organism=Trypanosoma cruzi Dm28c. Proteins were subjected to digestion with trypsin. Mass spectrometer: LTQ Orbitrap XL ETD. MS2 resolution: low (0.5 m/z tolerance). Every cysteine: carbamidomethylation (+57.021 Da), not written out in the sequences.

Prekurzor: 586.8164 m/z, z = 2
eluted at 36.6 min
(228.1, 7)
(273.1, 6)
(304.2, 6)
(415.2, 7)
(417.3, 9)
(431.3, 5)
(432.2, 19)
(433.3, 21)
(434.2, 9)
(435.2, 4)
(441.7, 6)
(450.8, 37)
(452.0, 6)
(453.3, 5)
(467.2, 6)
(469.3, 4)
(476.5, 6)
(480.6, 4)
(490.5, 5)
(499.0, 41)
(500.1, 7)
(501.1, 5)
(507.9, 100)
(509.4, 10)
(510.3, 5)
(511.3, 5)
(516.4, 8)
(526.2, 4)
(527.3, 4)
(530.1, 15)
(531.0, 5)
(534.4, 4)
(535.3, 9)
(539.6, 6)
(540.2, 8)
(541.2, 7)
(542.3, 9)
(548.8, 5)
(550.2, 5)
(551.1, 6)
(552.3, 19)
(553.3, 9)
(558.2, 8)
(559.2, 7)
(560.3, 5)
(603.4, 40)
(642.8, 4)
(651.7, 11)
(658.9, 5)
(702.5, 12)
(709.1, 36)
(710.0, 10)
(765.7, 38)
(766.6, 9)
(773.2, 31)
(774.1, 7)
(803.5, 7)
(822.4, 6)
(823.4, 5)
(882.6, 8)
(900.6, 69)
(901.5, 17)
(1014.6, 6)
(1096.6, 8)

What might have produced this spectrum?
SANPTVSVLER
Estimated probability: 0.99
Other candidates: none found

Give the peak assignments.
b3 at 273.1 | y2 at 304.2 | y3 at 417.3 | y8++ at 450.8 | b5-H2O at 453.3 | y9-H2O++ at 499.0 | y9++ at 507.9 | y4 at 516.4 | a6 at 542.3 | b6-H2O at 552.3 | y5 at 603.4 | y6 at 702.5 | y7 at 803.5 | y8-H2O at 882.6 | y8 at 900.6 | y8 isotope at 901.5 | y9 at 1014.6

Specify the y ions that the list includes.
y2, y3, y4, y5, y6, y7, y8 and y9.